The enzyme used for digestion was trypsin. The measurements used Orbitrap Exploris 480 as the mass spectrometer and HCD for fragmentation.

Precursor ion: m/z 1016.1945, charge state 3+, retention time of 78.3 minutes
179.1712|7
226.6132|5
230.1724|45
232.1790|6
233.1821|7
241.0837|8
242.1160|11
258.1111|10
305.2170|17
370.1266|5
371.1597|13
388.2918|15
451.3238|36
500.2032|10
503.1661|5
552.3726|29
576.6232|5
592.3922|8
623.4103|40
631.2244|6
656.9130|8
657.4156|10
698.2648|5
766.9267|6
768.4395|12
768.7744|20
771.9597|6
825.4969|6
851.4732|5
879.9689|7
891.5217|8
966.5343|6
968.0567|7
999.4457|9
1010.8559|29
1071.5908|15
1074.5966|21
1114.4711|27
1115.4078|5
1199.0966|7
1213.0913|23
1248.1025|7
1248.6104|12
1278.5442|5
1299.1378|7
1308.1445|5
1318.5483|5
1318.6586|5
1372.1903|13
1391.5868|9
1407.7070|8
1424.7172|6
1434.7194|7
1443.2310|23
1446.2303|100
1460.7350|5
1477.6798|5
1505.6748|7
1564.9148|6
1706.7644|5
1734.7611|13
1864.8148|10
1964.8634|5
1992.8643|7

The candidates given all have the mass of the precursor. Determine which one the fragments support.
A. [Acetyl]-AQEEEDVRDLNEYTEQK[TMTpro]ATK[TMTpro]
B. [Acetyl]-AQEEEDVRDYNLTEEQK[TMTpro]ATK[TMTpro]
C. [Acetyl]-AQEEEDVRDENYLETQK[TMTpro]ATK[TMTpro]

Result: B, [Acetyl]-AQEEEDVRDYNLTEEQK[TMTpro]ATK[TMTpro]. The number of matched b and y ions is 12 for A, 14 for B and 10 for C.

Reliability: 0.99
Marked peaks: 451.3238 y(1), 552.3726 y(2), 623.4103 y(3), 592.3922 y(5)^2, 656.9130 y(6)^2, 771.9597 y(8)^2, 242.1160 b(2), 371.1597 b(3), 500.2032 b(4), 999.4457 b(8), 1114.4711 b(9), 1391.5868 b(11), 1734.7611 b(14), 1248.1025 b(18)^2, 1706.7644 a(14), 503.1661 int. EEED, 305.2170 intact tag, 657.4156 y(6)^2+i, 1248.6104 b(18)^2+i